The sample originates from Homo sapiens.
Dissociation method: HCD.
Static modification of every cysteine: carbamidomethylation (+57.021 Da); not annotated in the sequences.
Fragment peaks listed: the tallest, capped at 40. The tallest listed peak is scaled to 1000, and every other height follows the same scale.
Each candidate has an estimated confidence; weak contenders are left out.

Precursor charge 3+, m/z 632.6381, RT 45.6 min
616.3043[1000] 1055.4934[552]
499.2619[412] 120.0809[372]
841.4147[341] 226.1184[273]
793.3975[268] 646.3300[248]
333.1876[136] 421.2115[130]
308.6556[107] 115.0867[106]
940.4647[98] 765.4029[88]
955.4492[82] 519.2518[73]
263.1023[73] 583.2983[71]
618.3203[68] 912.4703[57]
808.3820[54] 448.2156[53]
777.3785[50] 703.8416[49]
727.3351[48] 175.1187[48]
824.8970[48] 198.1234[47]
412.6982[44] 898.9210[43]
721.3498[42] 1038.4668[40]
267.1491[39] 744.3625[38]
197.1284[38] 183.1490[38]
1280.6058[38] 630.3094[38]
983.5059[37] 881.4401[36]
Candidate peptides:
#1 RVGGEFFFDPQPADASR | very high, 99%
Formula: C85H122N24O26; Theoretical neutral mass: 1894.8962 Da; Precursor error: -2.0 ppm; Matched intensity: 85%; Cleavages seen: 11 of 16; Protein: Oxidoreductase NAD-binding domain-containing protein 1 (OXNAD1, Q96HP4); Location: 154-170; Organism: Homo sapiens
Labelled peaks: 175.1187 y1, 333.1876 y3, 448.2156 y4, 519.2518 y5, 616.3043 y6, 308.6556 y6++, 744.3625 y7, 841.4147 y8, 421.2115 y8++, 499.2619 b5, 646.3300 b6, 793.3975 b7, 940.4647 b8, 1055.4934 b9, 1280.6058 b11, 727.3351 y7-NH3, 412.6982 y8-NH3++, 120.0809 b2-NH3++, 1038.4668 b9-NH3, 765.4029 a7, 912.4703 a8, 198.1234 int PQ-CO, 226.1184 int PQ, 263.1023 int FD